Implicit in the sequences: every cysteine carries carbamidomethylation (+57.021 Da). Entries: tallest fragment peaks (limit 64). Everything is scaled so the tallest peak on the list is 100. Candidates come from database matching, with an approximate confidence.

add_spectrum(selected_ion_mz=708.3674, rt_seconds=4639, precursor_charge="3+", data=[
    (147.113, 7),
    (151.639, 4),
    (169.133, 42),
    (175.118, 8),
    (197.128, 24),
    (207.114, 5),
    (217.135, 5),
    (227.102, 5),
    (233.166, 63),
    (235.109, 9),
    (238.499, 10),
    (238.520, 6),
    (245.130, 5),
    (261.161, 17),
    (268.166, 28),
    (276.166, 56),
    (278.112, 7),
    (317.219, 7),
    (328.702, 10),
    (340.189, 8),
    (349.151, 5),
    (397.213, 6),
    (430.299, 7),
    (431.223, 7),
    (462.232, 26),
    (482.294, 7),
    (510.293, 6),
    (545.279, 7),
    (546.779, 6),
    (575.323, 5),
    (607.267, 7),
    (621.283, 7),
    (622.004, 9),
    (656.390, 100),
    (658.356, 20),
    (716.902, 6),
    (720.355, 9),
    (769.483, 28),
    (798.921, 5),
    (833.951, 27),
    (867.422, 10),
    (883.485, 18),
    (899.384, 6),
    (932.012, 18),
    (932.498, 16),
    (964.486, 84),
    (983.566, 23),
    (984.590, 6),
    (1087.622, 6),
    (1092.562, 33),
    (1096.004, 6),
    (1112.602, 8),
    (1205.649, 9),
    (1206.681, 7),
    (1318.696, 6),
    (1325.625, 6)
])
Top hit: FSISADYNLEDVLPELGIK - firm, 99%
Modified residues: none; Molecular formula: C97H151N21O32; Calculated monoisotopic mass: 2122.0834 Da; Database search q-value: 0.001; Measured neutral mass: 2122.080 Da; Order not fixed by the main ion series: F1-S2, I3-D6, Y7-L9, D11-V12, P14-E15, G17-I18
What each peak is:
147.11: y(1)+
207.11: a(2)+
235.11: b(2)+
317.22: y(3)+
328.70: y(6)++
430.30: y(4)+
510.29: int PELGI
621.28: b(6)+
656.39: y(6)+
769.48: y(7)+
983.57: y(9)+
1112.60: y(10)+
Probably mixed in: LFPVAYNLIKPFLSEDTR [z=3] - y(1)+ 175.12, b(2)+ 261.16, y(2)+ 276.17, y(5)+ 607.27, y(7)+ 867.42, y(9)+ 1092.56, y(10)+ 1205.65

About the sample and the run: Taxon: Rattus norvegicus. Recorded for this sample: treatment: vehicle (DMSO); dose: 0 µM (1% DMSO); time: 24 h. Enzymatic digestion was performed using trypsin. Data acquired on Q Exactive.